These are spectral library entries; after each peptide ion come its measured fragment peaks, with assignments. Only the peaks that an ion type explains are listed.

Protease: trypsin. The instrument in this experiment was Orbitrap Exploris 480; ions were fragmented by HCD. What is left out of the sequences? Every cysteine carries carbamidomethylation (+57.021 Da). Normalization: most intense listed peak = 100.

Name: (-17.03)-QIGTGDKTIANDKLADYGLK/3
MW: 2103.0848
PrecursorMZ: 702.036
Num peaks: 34
129.10 100 y1-H2O
130.09 27 y1-NH3
136.08 26 Y immonium
147.11 58 y1
197.13 25 a2
244.13 15 DK internal
365.18 12 b4-H2O
383.19 16 b4
454.27 20 y8++
480.28 87 y4
568.80 14 y10++
595.31 16 y5
604.32 15 y11++
608.32 14 y17+++
627.33 28 y18+++
666.34 65 y6
696.03 40 prec-H2O+++
710.87 13 b14-H2O++
711.38 27 y13++
719.88 22 b14++
766.37 11 b8-H2O
775.43 16 y14++
779.43 84 y7
784.38 27 b8
812.91 57 b16++
861.46 40 y16++
879.46 12 b9-H2O
897.47 25 b9
907.52 15 y8
940.50 16 y18++
968.50 20 b10
1022.55 14 y9
1136.60 12 y10
1197.57 28 b12
Probability correct: 99%

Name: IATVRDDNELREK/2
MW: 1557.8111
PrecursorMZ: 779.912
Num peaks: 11
129.10 21 y1-H2O
147.11 6 y1
545.34 13 y4
642.34 12 b11++
656.37 8 b6
706.86 11 b12++
771.40 100 b7
788.42 17 y6
903.45 8 y7
1014.48 14 b9
1018.47 4 y8
Probability correct: 99%